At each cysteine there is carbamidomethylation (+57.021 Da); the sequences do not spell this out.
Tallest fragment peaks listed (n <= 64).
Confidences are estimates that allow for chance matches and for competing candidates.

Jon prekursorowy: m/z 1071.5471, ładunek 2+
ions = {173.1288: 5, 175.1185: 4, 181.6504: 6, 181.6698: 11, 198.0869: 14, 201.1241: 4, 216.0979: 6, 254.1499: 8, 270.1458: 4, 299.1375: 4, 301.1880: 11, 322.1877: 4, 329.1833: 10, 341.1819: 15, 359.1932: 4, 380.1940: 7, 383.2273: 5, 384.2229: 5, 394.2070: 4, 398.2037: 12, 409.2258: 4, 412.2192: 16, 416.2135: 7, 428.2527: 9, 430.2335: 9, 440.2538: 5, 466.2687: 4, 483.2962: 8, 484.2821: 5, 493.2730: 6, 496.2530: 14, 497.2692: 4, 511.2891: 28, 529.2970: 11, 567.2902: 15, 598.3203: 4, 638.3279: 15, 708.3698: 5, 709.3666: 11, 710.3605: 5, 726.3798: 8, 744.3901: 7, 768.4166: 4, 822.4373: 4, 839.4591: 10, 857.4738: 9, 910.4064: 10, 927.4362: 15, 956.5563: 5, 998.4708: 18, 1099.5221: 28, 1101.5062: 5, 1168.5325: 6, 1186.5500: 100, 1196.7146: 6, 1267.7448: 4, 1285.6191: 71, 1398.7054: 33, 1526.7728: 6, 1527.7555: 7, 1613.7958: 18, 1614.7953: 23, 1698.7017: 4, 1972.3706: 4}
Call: ASGLTVSQLVSTAW[+31.9898]AAASSFR
Chance of being right: 90%
Monoisotopic mass: 2141.0753 Da
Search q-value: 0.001
Measured neutral mass: 2141.080 Da
Assignments: internal TV-CO 173.1288; y1+ 175.1185; b3-H2O+ 198.0869; internal TV 201.1241; b3+ 216.0979; a4+ 301.1880; y2+ 322.1877; b4+ 329.1833; internal SGLT 359.1932; y3+ 409.2258; b5-H2O+ 412.2192; internal TVSQ 416.2135; internal VSQL 428.2527; b5+ 430.2335; y4+ 496.2530; b6-H2O+ 511.2891; b6+ 529.2970; y5+ 567.2902; b7-H2O+ 598.3203; y6+ 638.3279; y7+ 709.3666; b8-H2O+ 726.3798; b8+ 744.3901; b9-H2O+ 839.4591; b9+ 857.4738; y8-NH3+ 910.4064; y8+ 927.4362; y9+ 998.4708; y10+ 1099.5221; y11-H2O+ 1168.5325; y11+ 1186.5500; y12+ 1285.6191; y13+ 1398.7054; y14+ 1526.7728; y15+ 1613.7958; y15+ isotope 1614.7953

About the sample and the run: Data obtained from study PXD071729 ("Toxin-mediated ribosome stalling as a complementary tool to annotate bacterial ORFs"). The sample originates from Mycobacterium tuberculosis H37Rv. For digestion, trypsin was used. Acquisition instrument: Orbitrap Eclipse.